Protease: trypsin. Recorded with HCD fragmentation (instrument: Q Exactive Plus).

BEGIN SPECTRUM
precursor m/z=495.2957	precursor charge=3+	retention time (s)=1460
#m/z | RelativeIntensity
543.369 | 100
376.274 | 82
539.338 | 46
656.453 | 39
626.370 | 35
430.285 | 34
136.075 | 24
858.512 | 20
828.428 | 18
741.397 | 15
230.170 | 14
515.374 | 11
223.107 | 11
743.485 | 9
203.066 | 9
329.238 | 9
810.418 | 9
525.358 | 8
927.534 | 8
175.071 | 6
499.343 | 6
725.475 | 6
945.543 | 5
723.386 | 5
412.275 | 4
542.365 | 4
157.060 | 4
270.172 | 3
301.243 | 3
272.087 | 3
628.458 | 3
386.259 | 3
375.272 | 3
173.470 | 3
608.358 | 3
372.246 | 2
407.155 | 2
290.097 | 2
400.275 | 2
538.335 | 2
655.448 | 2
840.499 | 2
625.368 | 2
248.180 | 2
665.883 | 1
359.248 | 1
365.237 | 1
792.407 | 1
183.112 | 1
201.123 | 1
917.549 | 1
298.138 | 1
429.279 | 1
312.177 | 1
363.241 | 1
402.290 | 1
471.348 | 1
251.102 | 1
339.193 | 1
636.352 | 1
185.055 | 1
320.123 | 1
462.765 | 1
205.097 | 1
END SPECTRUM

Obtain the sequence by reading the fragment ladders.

Precursor m/z 495.2957, charge 3+, neutral mass 1482.865 Da.

We read the y series from the C-terminus, starting from water plus a proton (19.018):
y1 376.274: +357.256 = K(+229.16)
y2 539.338: +163.064 = Y
y3 626.370: +87.032 = S
y4 741.397: +115.027 = D
y5 828.428: +87.031 = S
From the final y ion to the full peptide (MH+): 655.44 = residues left unassigned

Reading the b ions from the N-terminus, with a proton (1.007) as the start:
b1 329.238: +328.231 = V with the terminal +229.16
b2 430.285: +101.047 = T
b3 543.369: +113.084 = L/I
b4 656.453: +113.084 = L/I
b5 743.485: +87.032 = S
b6 858.512: +115.027 = D
b7 945.543: +87.031 = S
The whole peptide (MH+ - H2O) lies 520.32 above the last b ion, matching possibly K(+229.16) + Y (order not shown)

The assignment is (tmt)-VTLLSDSYK(tmt), and calculation gives its mass as 1482.870 Da. These steps cannot tell L from I.

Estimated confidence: high
Ions assigned:
376.27  y1
539.34  y2
270.17  y2 2+
626.37  y3
741.40  y4
828.43  y5
329.24  b1
430.29  b2
543.37  b3
656.45  b4
743.49  b5
858.51  b6
945.54  b7
359.25  y1-NH3
608.36  y3-H2O
723.39  y4-H2O
810.42  y5-H2O
412.28  b2-H2O
525.36  b3-H2O
725.48  b5-H2O
840.50  b6-H2O
927.53  b7-H2O
301.24  a1
402.29  a2
515.37  a3
628.46  a4
917.55  a7
175.07  internal SD-CO
183.11  internal LS-H2O
185.06  internal SD-H2O
201.12  internal LS
203.07  internal SD
223.11  internal SY-CO
251.10  internal SY
272.09  internal SDS-H2O
290.10  internal SDS
136.08  Imm-Y
230.17  tag ion